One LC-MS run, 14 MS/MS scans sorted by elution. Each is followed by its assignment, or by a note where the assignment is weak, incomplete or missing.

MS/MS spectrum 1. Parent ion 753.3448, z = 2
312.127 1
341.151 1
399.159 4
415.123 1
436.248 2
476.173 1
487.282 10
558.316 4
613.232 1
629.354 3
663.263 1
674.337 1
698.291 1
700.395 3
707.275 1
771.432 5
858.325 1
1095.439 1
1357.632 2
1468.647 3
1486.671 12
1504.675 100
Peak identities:
| m/z | ion |
|---|---|
| 1504.675 | precursor |
| 399.159 | b4 |
| 436.248 | y4 |
| 312.127 | b3 |
| 698.291 | b7 |
Best hit: HSSSPAMQNEAFAK at M+1 (prob. 80%); alternatively none of these (prob. 20%)

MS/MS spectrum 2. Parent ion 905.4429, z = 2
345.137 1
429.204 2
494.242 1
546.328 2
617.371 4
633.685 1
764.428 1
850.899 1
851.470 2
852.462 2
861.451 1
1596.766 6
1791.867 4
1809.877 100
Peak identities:
| m/z | ion |
|---|---|
| 1809.877 | precursor |
| 1596.766 | y14 |
| 617.371 | y6 |
| 851.470 | y8 |
| 429.204 | b4 |
| 546.328 | y5 |
| 764.428 | y7 |
Best hit: NVNTEC(+57.02)QLSFAAATRK (prob. 90%)
Explained intensity: 91% | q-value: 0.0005 | Peptide ends: one end was not made by the enzyme | Order taken from the database: N1-V2, N3-T4, E5-L8, A12-K16

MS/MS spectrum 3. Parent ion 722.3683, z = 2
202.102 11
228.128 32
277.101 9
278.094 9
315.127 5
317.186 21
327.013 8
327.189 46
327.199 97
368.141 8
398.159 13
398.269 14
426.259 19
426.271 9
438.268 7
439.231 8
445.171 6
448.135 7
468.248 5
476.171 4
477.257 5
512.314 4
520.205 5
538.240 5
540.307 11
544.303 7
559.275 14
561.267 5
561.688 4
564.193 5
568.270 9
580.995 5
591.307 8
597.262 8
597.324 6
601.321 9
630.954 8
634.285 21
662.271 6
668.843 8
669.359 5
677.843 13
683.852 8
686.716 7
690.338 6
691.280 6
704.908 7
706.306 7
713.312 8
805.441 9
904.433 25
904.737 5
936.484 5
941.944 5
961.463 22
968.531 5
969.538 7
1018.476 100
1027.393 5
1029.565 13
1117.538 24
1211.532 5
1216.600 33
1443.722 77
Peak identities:
| m/z | ion |
|---|---|
| 1018.476 | y11 |
| 327.199 | b3 |
| 1216.600 | y13 |
| 904.433 | y9 |
| 1117.538 | y12 |
| 961.463 | y10 |
| 559.275 | y12++ |
| 540.307 | b6 |
| 426.271 | b4 |
| 597.324 | b7 |
Best hit: (+57.02)-VAVVGGGNVAMDAAR (prob. 40%); alternatively none of these (prob. 60%)

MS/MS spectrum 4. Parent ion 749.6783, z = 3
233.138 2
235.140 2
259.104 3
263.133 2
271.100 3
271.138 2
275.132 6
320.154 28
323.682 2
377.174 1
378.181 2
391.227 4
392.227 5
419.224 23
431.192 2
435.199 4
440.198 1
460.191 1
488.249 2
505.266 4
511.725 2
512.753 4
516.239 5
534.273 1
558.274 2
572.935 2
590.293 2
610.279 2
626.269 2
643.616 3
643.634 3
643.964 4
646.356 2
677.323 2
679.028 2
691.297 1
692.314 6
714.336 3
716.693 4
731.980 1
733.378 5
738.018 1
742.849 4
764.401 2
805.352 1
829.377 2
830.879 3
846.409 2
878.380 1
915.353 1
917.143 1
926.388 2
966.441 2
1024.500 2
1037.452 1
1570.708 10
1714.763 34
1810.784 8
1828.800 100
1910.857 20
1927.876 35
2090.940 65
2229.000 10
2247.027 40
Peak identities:
| m/z | ion |
|---|---|
| 2247.027 | precursor |
| 1714.763 | y15 |
| 1570.708 | y13 |
| 733.378 | y6 |
| 512.753 | y8++ |
| 323.682 | y5++ |
| 1024.500 | y8 |
| 590.293 | b6 |
| 829.377 | y14++ |
| 677.323 | b7 |
| 646.356 | y5 |
Best hit: (+43.01)-GLYVGGSSGEC(+57.02)IYQSVEDRK (prob. 35%); alternatively none of these (prob. 65%)

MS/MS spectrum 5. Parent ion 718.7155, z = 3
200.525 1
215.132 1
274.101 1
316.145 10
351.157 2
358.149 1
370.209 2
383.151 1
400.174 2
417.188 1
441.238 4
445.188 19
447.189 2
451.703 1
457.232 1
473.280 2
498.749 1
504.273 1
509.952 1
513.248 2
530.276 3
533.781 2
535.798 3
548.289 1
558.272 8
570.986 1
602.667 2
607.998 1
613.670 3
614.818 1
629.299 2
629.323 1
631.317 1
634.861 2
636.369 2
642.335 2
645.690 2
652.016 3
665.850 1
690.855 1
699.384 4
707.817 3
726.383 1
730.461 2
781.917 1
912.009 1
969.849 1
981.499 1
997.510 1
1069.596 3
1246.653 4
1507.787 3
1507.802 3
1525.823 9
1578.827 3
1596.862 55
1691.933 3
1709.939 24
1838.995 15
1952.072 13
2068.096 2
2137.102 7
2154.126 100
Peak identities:
| m/z | ion |
|---|---|
| 2154.126 | precursor |
| 1596.862 | y14 |
| 1709.939 | y15 |
| 445.188 | b4 |
| 1838.995 | y16 |
| 1952.072 | y17 |
| 316.145 | b3 |
| 1525.823 | y13 |
| 558.272 | b5 |
| 699.384 | y12++ |
| 530.276 | a5 |
| 1069.596 | y9 |
| 1507.802 | y13-H2O |
| 613.670 | y16+++ |
| 1691.933 | y15-H2O |
| 1578.827 | y14-H2O |
| 634.861 | y11++ |
| 629.323 | b6 |
Best hit: SDIEIAQEAKPQD(+14.02)IREVAK (prob. 20%); alternatively SDIEIAQEAKPQDIR(+14.02)EVAK (prob. 10%); alternatively SDIEIAQEAKPQDIRE(+14.02)VAK (prob. 10%); alternatively none of these (prob. 60%)

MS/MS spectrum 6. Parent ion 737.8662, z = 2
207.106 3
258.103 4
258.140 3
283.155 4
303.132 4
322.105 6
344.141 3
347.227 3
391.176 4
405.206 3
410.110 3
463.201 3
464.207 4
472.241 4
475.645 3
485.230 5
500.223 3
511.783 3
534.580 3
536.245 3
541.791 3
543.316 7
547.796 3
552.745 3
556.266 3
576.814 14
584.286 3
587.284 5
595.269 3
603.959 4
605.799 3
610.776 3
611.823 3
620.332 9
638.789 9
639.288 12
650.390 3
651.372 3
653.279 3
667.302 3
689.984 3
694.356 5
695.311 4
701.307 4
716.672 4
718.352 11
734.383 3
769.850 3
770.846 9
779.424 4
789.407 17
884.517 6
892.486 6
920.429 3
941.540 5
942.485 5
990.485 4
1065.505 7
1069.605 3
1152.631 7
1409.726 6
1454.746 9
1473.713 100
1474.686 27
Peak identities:
| m/z | ion |
|---|---|
| 1473.713 | precursor |
| 576.814 | y9++ |
| 620.332 | y10++ |
| 1152.631 | y9 |
| 322.105 | b3 |
| 942.485 | y7 |
| 695.311 | b6 |
| 779.424 | y6 |
| 611.823 | y10-NH3++ |
| 650.390 | y5 |
Best hit: SM(+15.99)SPLYEDFIKK at M+1 (prob. 70%); alternatively none of these (prob. 30%)

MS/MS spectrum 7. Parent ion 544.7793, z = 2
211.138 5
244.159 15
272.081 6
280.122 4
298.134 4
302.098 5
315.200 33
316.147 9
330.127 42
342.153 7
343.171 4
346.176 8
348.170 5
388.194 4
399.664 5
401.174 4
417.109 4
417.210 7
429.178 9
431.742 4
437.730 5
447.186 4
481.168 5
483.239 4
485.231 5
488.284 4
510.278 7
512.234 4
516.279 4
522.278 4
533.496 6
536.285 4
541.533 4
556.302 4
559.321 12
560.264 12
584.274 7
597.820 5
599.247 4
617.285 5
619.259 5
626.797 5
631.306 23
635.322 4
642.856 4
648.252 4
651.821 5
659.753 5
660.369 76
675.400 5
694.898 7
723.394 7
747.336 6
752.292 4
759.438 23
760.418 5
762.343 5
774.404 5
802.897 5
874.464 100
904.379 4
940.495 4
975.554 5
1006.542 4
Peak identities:
| m/z | ion |
|---|---|
| 874.464 | y8 |
| 660.369 | y6 |
| 330.127 | b3 |
| 315.200 | y3 |
| 759.438 | y7 |
| 559.321 | y5 |
| 316.147 | int DVT |
| 346.176 | int TMI |
| 417.210 | int TMIA |
| 437.730 | y8++ |
| 447.186 | int DVTM |
| 512.234 | b5-H2O |
Best hit: N(+0.98)VDVTMIAPK (prob. 98%)
Explained intensity: 52% | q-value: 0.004 | Order taken from the database: N1-V2, M6-I7, A8-K10

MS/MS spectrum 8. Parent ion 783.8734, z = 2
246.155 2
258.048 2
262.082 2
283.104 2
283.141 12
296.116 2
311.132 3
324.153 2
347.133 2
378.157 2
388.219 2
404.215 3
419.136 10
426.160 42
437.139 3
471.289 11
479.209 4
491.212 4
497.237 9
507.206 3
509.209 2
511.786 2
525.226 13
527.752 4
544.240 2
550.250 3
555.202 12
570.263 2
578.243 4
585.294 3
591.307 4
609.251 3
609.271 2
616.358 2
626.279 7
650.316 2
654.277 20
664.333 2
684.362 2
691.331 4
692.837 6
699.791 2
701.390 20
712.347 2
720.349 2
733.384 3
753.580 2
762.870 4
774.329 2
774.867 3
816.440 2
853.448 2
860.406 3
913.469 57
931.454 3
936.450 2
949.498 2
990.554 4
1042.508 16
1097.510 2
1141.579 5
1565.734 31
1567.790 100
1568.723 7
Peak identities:
| m/z | ion |
|---|---|
| 913.469 | y9 |
| 426.160 | b3 |
| 701.390 | y7 |
| 654.277 | b5 |
| 1042.508 | y10 |
| 525.226 | b4 |
| 283.141 | a2 |
| 497.237 | a4 |
| 626.279 | a5 |
| 1141.579 | y11 |
| 774.867 | precursor-H2O++ |
| 507.206 | int YDVE |
| 246.155 | y2 |
| 684.362 | y7-NH3 |
Best hit: FYDVEPDPSLASAR (prob. 85%); alternatively none of these (prob. 15%)
Explained intensity: 42% | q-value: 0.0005 | Peptide ends: one end was not made by the enzyme | Order taken from the database: F1-D3, P6-D7, P8-S12, A13-R14

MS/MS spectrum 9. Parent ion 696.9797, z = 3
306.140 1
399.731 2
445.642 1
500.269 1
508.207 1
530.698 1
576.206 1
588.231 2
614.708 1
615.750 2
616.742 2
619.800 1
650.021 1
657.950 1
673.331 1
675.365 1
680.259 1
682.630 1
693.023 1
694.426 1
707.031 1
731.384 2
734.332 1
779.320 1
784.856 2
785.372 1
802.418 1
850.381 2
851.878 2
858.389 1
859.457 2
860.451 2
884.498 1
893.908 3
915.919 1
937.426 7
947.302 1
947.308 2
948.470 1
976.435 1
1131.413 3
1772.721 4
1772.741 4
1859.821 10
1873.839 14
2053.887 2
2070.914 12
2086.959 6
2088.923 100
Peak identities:
| m/z | ion |
|---|---|
| 2088.923 | precursor |
| 1873.839 | y19 |
| 937.426 | y19++ |
| 1772.721 | b18 |
| 1131.413 | b11 |
| 893.908 | y18++ |
| 859.457 | y9 |
| 947.308 | b9 |
| 731.384 | y7 |
| 784.856 | y16++ |
| 802.418 | y8 |
| 858.389 | y17++ |
Best hit: SQSAFSEDGLAVGAGLEDLGK + a calcium ion in place of two protons (+37.947 Da) (site open) (prob. 90%)

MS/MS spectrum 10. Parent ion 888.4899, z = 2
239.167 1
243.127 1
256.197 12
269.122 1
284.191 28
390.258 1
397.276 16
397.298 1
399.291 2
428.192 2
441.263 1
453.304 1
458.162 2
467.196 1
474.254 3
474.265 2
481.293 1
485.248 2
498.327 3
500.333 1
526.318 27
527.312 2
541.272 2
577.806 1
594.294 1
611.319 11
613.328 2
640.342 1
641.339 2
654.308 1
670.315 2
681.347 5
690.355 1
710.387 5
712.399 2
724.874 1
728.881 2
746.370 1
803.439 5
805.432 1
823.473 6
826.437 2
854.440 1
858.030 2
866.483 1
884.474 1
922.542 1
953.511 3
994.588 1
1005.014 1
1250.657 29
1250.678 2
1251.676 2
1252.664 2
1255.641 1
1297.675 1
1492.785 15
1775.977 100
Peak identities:
| m/z | ion |
|---|---|
| 1775.977 | precursor |
| 1250.657 | y11 |
| 284.191 | b2 |
| 526.318 | b4 |
| 397.276 | b3 |
| 1492.785 | y13 |
| 256.197 | a2 |
| 611.319 | y5 |
| 823.473 | y7 |
| 710.387 | y6 |
| 803.439 | y14++ |
| 681.347 | y12-H2O++ |
| 498.327 | a4 |
| 953.511 | b8 |
| 428.192 | int PC(+57.02)AV |
| 474.265 | y4 |
| 854.440 | b7 |
| 594.294 | y5-NH3 |
| 640.342 | int PC(+57.02)AVLV |
| 922.542 | y8 |
| 690.355 | y12++ |
Best hit: (+57.02)-ILIEPC(+57.02)AVLVHAVER (prob. 90%)
Explained intensity: 83% | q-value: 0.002 | Order taken from the database: P5-A7, A12-R15

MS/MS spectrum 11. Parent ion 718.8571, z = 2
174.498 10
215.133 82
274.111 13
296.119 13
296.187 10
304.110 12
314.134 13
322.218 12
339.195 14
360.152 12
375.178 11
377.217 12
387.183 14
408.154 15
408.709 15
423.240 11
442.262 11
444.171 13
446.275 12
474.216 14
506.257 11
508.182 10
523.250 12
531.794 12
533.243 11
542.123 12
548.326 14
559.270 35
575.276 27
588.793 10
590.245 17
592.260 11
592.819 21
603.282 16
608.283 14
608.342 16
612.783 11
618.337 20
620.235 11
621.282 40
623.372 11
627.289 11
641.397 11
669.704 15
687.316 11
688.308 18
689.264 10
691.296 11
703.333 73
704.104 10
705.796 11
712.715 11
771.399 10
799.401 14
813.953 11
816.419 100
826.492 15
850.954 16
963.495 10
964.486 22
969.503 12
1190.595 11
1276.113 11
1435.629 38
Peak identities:
| m/z | ion |
|---|---|
| 816.419 | b7 |
| 703.333 | b6 |
| 621.282 | y6 |
| 575.276 | b5 |
| 387.183 | y4 |
| 799.401 | b7-NH3 |
| 474.216 | y5 |
| 963.495 | b8 |
Best hit: IPSYNQLFSGDPV (prob. 80%); alternatively none of these (prob. 20%)

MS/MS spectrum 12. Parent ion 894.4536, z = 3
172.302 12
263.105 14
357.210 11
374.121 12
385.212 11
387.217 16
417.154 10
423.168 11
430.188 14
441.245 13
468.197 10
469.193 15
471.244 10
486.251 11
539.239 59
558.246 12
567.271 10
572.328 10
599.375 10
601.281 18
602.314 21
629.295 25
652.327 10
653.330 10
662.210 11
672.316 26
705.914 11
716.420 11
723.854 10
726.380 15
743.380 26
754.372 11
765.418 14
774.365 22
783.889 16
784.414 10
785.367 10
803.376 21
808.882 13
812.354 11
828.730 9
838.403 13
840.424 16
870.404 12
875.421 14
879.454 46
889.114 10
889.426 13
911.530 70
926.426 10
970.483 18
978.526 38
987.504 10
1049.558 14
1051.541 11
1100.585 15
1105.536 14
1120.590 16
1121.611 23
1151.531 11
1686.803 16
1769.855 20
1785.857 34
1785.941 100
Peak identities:
| m/z | ion |
|---|---|
| 539.239 | y5 |
| 879.454 | y8 |
| 978.526 | y9 |
| 774.365 | y17-NH3++ |
| 1120.590 | y11 |
| 765.418 | y7 |
| 1049.558 | y10 |
| 870.404 | b9-H2O |
| 357.210 | a4 |
| 385.212 | b4 |
| 486.251 | b5 |
| 754.372 | y16++ |
| 653.330 | y6 13C |
| 652.327 | y6 |
Best hit: ALAETEATTIIGGGDSAAAVNILGYGDK at M+3 (prob. 90%)
Explained intensity: 25% | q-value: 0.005 | Order taken from the database: A1-E4, E6-G12, G13-A17, G24-K28

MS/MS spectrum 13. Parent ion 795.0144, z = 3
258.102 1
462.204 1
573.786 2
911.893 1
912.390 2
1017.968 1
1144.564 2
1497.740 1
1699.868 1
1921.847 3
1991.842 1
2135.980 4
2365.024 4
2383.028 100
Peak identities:
| m/z | ion |
|---|---|
| 2383.028 | precursor |
| 2135.980 | y20 |
| 1921.847 | y18 |
| 912.390 | y17++ 13C |
| 462.204 | b4 |
| 911.893 | y17++ |
| 1017.968 | y19++ |
Best hit: SC(+57.02)TIVGDDPFAQTITDYVSAGK, carrying a calcium ion in place of two protons (+37.947 Da) at an undetermined site (prob. 40%); alternatively none of these (prob. 60%)

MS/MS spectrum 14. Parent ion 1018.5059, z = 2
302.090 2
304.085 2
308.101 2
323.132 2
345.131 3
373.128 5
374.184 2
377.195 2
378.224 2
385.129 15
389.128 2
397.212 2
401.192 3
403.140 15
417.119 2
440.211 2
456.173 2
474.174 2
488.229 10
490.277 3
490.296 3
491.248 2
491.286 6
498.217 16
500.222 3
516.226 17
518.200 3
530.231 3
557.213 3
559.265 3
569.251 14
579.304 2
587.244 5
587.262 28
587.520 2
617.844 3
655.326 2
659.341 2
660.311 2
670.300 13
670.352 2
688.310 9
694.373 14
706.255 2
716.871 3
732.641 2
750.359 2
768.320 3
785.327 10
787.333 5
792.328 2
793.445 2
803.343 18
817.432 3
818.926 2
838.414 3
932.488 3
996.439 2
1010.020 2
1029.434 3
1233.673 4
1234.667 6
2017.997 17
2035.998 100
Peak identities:
| m/z | ion |
|---|---|
| 2035.998 | precursor |
| 587.262 | b6 |
| 803.343 | b8 |
| 516.226 | b5 |
| 498.217 | b5-H2O |
| 403.140 | b4 |
| 385.129 | b4-H2O |
| 569.251 | b6-H2O |
| 694.373 | y6 |
| 670.300 | b7-H2O |
| 785.327 | b8-H2O |
| 488.229 | a5 |
| 688.310 | b7 |
| 1234.667 | y11 13C |
| 1233.673 | y11 |
| 490.296 | y4 |
| 817.432 | y15++ |
| 716.871 | y13-NH3++ |
| 932.488 | y17++ |
| 1029.434 | b10 |
| 793.445 | y7 |
| 491.248 | int FLTE |
Best hit: GDETIATDPETLVGFLTEK (prob. 99%)
Explained intensity: 71% | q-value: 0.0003 | Peptide ends: one end was not made by the enzyme | Order taken from the database: G1-D2, E3-T4, P9-E10, T11-L12, G14-F15, L16-K19

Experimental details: Proteolysis was carried out with trypsin.